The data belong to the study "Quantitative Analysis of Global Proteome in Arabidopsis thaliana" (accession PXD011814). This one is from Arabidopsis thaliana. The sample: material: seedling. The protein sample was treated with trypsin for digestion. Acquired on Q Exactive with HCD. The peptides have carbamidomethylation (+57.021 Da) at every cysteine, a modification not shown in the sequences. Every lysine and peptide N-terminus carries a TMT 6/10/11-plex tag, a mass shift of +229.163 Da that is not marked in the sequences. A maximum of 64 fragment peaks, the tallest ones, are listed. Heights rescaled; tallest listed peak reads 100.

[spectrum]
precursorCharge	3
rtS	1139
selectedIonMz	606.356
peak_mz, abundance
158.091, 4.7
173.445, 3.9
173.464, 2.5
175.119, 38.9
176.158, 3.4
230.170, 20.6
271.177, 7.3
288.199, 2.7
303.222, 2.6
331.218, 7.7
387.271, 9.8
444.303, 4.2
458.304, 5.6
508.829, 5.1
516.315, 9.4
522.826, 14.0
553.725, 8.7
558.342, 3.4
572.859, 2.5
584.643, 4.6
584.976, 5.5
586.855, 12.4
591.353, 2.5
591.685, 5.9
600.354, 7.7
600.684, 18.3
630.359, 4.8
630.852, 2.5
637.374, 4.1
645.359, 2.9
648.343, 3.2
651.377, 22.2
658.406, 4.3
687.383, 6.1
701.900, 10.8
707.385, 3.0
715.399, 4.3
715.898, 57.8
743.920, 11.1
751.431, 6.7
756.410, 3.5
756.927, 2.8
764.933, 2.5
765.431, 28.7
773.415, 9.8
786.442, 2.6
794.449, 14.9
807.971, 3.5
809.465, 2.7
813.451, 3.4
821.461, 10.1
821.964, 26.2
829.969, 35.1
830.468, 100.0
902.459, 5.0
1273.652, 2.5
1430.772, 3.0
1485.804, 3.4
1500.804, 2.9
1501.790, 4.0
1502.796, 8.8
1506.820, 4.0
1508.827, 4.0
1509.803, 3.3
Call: TLNKEQEEVLR
Confidence: 0.99
Modifications: only the fixed ones; Molecular formula: C73[13C]8H139N19[15N]2O25; Theoretical neutral mass: 1816.0460 Da; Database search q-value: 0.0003; Observed mass: 1816.046 Da
Matched peaks: 175.119 -> y1, 288.199 -> y2, 387.271 -> y3, 516.315 -> y4, 645.359 -> y5, 773.415 -> y6, 902.459 -> y7, 630.359 -> y8^2, 687.383 -> y9^2, 743.920 -> y10^2, 331.218 -> b1, 444.303 -> b2, 558.342 -> b3, 458.304 -> b4^2, 522.826 -> b5^2, 586.855 -> b6^2, 651.377 -> b7^2, 1430.772 -> b8, 715.898 -> b8^2, 765.431 -> b9^2, 821.964 -> b10^2, 158.091 -> y1-NH3, 271.177 -> y2-NH3, 707.385 -> b8-NH3^2, 756.927 -> b9-NH3^2, 813.451 -> b10-NH3^2, 303.222 -> a1, 600.354 -> precursor-H2O^3, 600.684 -> precursor-NH3^3, 230.170 -> cleaved tag